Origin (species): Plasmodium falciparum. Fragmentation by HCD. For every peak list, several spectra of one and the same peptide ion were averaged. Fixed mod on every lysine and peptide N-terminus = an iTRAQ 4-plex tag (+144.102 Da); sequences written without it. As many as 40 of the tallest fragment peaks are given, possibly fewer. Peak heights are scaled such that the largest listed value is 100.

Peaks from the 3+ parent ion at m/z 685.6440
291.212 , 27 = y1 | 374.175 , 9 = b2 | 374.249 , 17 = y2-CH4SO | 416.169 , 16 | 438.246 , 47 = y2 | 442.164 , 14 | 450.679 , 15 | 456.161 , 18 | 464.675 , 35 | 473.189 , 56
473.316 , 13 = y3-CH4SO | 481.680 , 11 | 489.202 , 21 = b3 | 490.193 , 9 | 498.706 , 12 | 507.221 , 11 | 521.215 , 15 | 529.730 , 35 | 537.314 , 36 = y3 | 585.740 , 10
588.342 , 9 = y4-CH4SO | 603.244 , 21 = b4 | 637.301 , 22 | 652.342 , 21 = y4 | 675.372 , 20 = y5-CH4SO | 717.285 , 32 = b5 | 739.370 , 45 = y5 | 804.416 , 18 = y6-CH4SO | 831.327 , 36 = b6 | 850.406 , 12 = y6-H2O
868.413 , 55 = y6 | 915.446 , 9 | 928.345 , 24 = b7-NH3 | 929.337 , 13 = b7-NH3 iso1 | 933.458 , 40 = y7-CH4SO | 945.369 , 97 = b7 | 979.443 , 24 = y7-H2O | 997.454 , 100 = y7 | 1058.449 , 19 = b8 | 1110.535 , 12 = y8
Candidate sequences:
1. NDDNNNNIEESDVM(ox)K [99%]
Calculated mass: 2053.9102 Da | Explained intensity: 73% | Bonds covered: 13 of 14 | Residues the ladder does not order: N1-D2